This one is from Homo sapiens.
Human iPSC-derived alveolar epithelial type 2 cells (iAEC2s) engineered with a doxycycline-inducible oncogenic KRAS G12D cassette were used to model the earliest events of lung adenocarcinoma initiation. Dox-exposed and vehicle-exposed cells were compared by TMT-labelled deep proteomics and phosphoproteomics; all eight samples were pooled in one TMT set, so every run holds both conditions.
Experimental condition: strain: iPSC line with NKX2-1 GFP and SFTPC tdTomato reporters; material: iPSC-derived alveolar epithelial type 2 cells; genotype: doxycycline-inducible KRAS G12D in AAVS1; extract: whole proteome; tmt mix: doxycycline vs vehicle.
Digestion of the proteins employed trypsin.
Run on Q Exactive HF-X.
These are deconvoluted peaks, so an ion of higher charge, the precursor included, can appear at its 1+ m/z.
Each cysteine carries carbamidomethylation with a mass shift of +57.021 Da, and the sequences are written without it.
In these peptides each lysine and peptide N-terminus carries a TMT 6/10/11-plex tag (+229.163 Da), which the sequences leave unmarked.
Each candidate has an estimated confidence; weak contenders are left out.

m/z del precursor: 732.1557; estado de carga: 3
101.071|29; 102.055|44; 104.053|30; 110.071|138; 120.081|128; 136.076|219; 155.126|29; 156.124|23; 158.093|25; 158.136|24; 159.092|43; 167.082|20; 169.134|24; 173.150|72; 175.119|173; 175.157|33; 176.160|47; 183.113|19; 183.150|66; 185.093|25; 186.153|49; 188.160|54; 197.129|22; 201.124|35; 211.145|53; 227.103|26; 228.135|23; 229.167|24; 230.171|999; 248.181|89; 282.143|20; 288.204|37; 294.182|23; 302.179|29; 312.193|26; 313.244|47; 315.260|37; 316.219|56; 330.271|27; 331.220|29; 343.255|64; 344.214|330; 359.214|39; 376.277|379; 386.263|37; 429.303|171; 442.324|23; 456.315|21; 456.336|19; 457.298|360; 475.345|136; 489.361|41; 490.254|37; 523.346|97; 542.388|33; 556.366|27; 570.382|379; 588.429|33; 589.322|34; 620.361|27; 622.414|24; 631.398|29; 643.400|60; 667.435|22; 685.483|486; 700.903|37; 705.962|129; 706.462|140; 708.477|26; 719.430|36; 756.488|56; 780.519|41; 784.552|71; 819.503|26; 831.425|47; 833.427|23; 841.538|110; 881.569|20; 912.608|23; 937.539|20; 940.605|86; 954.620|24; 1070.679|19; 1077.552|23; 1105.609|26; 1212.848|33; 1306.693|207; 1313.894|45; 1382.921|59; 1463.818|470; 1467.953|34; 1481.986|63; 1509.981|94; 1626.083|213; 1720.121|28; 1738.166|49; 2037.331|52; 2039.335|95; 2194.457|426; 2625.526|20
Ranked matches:
1) NILPITTAKVPIVK (99%)
Monoisotopic mass: 2193.4433 Da
Cleavages seen: 12 of 13
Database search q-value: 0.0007
Measured neutral mass: 2193.445 Da
Residues whose order the peaks leave open: A8-K9
Marked peaks:
230.171: cleaved tag
294.182: internal-PIT-H2O
312.193: internal-PIT
316.219: a1
344.214: b1
376.277: y1
429.303: a2
457.298: b2
475.345: y2
542.388: a3
570.382: b3
588.429: y3
631.398: internal-TTAK
667.435: b4
685.483: y4
705.962: b9(2+)
706.462: b9(2+) 13C
780.519: b5
784.552: y5
841.538: internal-PITTAK
881.569: b6
1212.848: y7
1313.894: y8
1481.986: a10
1509.981: b10
1720.121: b12
1738.166: y12
2194.457: precursor